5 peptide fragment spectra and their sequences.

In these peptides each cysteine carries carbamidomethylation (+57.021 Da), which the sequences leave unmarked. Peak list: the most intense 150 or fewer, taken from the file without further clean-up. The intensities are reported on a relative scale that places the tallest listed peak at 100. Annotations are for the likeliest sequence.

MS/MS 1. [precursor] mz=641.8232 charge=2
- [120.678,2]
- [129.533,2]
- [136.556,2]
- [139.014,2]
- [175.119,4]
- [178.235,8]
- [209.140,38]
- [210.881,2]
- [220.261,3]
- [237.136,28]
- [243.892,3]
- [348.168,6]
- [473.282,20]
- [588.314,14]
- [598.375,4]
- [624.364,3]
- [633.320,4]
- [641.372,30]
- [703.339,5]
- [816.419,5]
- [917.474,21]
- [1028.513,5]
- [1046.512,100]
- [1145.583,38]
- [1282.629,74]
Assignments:
ion	m/z
y1 +R	175.12
y4 +GQL	473.28
y5 +D	588.31
y6 +D	703.34
y7 +L	816.42
y8 +T	917.47
y9 +E	1046.51
y10 +V	1145.58
b2 +HV	237.14
b6^2	348.17
y9-H2O	1028.51
a2	209.14
precursor-NH3^2	633.32
Putative peptide: HVETLDDGQLR
Estimated confidence: confident
Monoisotopic mass: 1281.6313 Da
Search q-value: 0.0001
Neutral mass: 1281.632 Da
Stretches of unproven order: G8-L10

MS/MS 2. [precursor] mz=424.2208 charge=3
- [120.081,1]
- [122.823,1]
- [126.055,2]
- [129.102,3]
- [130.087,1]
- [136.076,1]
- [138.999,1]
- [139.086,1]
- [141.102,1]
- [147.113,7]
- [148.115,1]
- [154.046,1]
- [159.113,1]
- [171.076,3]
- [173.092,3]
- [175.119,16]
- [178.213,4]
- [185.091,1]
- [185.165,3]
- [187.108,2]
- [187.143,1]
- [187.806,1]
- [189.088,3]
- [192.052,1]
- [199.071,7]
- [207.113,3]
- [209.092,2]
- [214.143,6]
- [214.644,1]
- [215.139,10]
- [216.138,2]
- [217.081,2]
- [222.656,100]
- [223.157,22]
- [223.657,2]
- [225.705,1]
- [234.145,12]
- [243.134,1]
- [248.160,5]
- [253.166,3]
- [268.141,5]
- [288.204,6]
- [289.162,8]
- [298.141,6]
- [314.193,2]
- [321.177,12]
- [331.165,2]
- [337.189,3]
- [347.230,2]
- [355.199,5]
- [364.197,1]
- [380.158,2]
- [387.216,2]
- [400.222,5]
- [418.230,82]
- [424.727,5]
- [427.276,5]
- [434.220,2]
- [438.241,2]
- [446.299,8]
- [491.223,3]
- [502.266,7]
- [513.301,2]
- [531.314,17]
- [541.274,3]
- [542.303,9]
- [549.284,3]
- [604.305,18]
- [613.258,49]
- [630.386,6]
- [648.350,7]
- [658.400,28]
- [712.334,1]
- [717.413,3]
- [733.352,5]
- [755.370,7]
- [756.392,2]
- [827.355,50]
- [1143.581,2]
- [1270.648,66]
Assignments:
ion	m/z
y1 +R	175.12
y3^2 +IR	222.66
y5 +VD	658.40
y6^2 +D	387.22
y8^2 +ET	502.27
b2 +(pyro)-QR	268.14
b5 +ETD	613.26
b6 +V	712.33
b7 +D	827.36
y2-NH3	314.19
y3-NH3	427.28
y3-NH3^2	214.14
y4-NH3	542.30
b3-NH3	380.16
precursor	1270.65
TD-CO internal	189.09
TD-H2O internal	199.07
TD internal	217.08
y3-NH3^2 isotope	214.64
y3^2 isotope	223.16
y3^2 2nd isotope	223.66
Putative peptide: (pyro)-QRETDVDIRR
Estimated confidence: confident
Monoisotopic mass: 1269.6426 Da
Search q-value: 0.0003
Neutral mass: 1269.641 Da
Stretches of unproven order: Q1-R2, E3-T4, I8-R9

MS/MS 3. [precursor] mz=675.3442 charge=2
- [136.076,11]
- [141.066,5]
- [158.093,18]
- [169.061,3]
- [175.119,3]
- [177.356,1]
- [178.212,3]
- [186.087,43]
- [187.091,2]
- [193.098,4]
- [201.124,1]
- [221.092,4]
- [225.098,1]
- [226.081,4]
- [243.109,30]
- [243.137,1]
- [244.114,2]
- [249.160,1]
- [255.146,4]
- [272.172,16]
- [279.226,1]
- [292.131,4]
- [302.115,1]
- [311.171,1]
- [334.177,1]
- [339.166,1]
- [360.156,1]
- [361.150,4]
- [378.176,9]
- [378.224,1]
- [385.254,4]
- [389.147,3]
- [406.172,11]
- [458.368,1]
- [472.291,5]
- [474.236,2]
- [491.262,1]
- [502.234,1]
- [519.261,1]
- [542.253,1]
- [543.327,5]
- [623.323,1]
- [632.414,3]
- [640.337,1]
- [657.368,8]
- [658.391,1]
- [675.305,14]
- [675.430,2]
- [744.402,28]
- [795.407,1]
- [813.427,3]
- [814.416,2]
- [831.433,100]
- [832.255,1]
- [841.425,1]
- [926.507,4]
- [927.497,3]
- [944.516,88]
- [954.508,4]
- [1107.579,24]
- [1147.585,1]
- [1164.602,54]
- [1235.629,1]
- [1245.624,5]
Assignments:
ion	m/z
y1 +R	175.12
y2 +P	272.17
y3 +L	385.25
y4 +S	472.29
y5 +A	543.33
y6 +N	657.37
y7 +S	744.40
y8 +S	831.43
y9 +L	944.52
y10 +Y	1107.58
y11 +G	1164.60
y12 +A	1235.63
b2 +NA	186.09
b3 +G	243.11
b4 +Y	406.17
b5 +L	519.26
y2-NH3	255.15
y6-NH3	640.34
y8-H2O	813.43
y9-H2O	926.51
y9-NH3	927.50
y11-NH3	1147.59
b2-NH3	169.06
b3-H2O	225.10
b3-NH3	226.08
b4-NH3	389.15
b5-NH3	502.23
a2	158.09
a4	378.18
a5	491.26
GY-CO internal	193.10
LS internal	201.12
GY internal	221.09
AGY internal	292.13
GYL internal	334.18
imm. Y	136.08
b2 isotope	187.09
b3 isotope	244.11
Putative peptide: NAGYLSSNASLPR
Estimated confidence: confident
Monoisotopic mass: 1348.6735 Da
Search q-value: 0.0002
Neutral mass: 1348.674 Da
Stretches of unproven order: none

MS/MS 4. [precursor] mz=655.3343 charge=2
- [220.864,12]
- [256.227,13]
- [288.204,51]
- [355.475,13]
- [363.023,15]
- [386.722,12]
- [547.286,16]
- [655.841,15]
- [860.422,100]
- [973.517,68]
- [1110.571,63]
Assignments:
ion	m/z
y2 +LR	288.20
y7	860.42
y8 +L	973.52
y9 +H	1110.57
Putative peptide: AQHLNNTQDLR
Estimated confidence: fairly confident
Monoisotopic mass: 1308.6535 Da
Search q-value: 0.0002
Neutral mass: 1308.654 Da
Stretches of unproven order: A1-Q2, N5-D9, L10-R11

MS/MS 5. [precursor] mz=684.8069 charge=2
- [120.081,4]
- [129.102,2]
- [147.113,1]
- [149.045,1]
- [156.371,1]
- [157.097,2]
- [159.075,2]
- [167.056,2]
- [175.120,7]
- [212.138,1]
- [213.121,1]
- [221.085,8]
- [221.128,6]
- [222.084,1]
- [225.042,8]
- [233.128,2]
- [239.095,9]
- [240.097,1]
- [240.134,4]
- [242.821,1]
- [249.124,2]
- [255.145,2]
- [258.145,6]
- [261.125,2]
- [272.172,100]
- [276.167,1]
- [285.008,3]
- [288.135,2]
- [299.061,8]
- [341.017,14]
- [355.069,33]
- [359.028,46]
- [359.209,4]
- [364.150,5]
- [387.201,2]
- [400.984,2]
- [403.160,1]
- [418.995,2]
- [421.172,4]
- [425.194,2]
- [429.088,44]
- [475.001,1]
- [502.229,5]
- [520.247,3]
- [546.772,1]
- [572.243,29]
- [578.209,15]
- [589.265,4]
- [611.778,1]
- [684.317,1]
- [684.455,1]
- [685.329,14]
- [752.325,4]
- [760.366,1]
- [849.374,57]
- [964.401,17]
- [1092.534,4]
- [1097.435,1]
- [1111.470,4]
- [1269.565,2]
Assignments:
ion	m/z
y1 +R	175.12
y2 +P	272.17
y3 +D	387.20
y4 +D	502.23
y5 +S	589.27
y6 +Y	752.33
y7 +P	849.37
y7^2	425.19
y8 +D	964.40
y9 +F	1111.47
y11 +GT	1269.57
b2 +VG	157.10
b3 +T	258.15
b5 +FD	520.25
b10	1097.44
y2-NH3	255.15
y5-NH3	572.24
b3-H2O	240.13
a2	129.10
GT internal	159.08
TF-CO internal	221.13
PY-CO internal	233.13
TF internal	249.12
PY internal	261.13
TFD internal	364.15
GTFD internal	421.17
PYSDD internal	578.21
imm. F	120.08
Putative peptide: VGTFDPYSDDPR
Estimated confidence: confident
Monoisotopic mass: 1367.5994 Da
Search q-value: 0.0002
Neutral mass: 1367.599 Da
Stretches of unproven order: none

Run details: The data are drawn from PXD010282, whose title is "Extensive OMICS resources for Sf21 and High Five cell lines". Species in the dataset: Spodoptera frugiperda and Trichoplusia ni. Proteins were proteolysed with trypsin. Fragment m/z values are singly charged equivalents where a charge could be assigned, and as recorded otherwise.